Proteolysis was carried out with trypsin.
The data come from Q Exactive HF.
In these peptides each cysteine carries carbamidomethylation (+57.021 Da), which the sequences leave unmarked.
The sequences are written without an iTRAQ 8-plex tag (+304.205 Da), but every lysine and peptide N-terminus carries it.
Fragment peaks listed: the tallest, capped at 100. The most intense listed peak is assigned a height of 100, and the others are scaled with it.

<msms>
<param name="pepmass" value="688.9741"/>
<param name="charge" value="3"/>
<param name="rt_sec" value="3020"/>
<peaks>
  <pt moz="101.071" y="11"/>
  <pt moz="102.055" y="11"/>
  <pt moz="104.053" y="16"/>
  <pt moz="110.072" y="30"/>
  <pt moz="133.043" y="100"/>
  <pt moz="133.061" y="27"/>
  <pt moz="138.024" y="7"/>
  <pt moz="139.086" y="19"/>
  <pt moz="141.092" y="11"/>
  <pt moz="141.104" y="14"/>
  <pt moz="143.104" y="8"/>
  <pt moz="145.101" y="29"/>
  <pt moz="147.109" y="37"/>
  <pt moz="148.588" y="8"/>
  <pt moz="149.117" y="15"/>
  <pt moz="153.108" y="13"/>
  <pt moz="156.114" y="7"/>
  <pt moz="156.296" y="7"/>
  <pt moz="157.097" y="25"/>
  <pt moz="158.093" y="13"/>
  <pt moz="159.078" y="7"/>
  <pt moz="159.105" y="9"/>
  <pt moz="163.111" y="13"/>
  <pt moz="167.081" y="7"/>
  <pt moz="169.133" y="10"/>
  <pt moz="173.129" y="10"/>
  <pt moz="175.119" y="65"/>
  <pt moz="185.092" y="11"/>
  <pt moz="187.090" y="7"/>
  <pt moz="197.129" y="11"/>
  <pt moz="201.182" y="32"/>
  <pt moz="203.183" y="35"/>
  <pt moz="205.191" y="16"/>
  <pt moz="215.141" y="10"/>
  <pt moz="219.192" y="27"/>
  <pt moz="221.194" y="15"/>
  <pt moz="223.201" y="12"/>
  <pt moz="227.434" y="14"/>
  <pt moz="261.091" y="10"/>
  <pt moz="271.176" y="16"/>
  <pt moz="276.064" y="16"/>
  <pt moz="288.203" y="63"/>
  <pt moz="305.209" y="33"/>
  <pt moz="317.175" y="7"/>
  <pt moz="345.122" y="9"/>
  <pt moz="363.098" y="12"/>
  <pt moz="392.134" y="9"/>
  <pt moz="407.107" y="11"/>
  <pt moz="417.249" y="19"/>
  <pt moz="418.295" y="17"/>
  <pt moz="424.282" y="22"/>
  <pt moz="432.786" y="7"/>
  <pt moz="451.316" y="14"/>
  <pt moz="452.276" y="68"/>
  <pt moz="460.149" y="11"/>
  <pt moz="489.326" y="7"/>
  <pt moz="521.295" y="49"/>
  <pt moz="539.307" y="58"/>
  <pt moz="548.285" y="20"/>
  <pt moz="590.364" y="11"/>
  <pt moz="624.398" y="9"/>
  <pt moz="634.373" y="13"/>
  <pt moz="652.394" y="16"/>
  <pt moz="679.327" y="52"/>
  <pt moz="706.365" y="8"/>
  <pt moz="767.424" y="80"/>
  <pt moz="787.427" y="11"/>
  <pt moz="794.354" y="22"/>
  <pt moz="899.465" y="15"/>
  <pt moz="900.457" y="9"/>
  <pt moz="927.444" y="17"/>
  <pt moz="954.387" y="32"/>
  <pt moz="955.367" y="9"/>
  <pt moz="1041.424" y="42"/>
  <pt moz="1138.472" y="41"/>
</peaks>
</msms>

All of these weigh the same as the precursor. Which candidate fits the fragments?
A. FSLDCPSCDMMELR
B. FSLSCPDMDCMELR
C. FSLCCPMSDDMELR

A fits best.

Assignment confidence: confident
Fragment ions:
Imm-C(cam) 133.043
b(4) 767.424
b(1) 452.276
y(1) 175.119
y(2) 288.203
b(2) 539.307
y(5) 679.327
b(2)-H2O 521.295
y(8) 1041.424
y(9) 1138.472
y(7) 954.387
int(PS-CO) 157.097
a(1) 424.282
y(6) 794.354
y(4) 548.285
y(3) 417.249
b(5) 927.444
y(2)-NH3 271.176
int(DC) 276.064
b(3) 652.394
Imm-M 104.053
a(5) 899.465
y(1)-NH3 158.093
int(SCD) 363.098
Imm-E 102.055
int(CDM) 407.107
int(DCPS) 460.149
int(PS) 185.092
int(ME) 261.091
int(CPS) 345.122
a(3) 624.398
int(PS-H2O) 167.081